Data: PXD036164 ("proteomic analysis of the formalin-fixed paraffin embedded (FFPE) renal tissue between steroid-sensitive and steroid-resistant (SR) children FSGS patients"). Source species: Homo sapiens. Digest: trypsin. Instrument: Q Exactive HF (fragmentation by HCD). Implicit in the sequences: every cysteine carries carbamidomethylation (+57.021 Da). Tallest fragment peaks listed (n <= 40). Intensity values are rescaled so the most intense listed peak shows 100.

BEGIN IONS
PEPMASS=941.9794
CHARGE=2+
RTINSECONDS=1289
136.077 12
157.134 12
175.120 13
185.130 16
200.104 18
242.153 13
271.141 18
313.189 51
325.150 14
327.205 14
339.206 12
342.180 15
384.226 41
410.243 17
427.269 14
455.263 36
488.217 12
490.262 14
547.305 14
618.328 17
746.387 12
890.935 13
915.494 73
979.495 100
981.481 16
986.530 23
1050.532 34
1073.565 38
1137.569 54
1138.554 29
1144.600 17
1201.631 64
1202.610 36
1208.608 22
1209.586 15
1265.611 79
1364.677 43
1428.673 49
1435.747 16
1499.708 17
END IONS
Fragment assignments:
y(1) 175.120
y(9) 979.495
y(10) 1050.532
y(11) 1137.569
y(12) 1208.608
b(2) 185.130
b(3) 313.189
b(4) 384.226
b(5) 455.263
b(6) 618.328
b(8) 746.387
y(9)-CH4SO 915.494
y(10)-CH4SO 986.530
y(11)-CH4SO 1073.565
y(12)-CH4SO 1144.600
y(13)-CH4SO 1201.631
a(2) 157.134
a(5) 427.269
internal QA 200.104
internal LQ 242.153
internal QAA 271.141
Y immonium 136.077
Rank 1: ALQAAYGASAPSM(+15.99)TSATLR
Confidence in the match: near certain, 99%
Competing matches: none
Calculated monoisotopic mass: 1881.9255 Da; From protein: Aldo-keto reductase family 7 member A3 (AKR7A3, O95154); Protein's organism: Homo sapiens; Observed mass: 1881.944 Da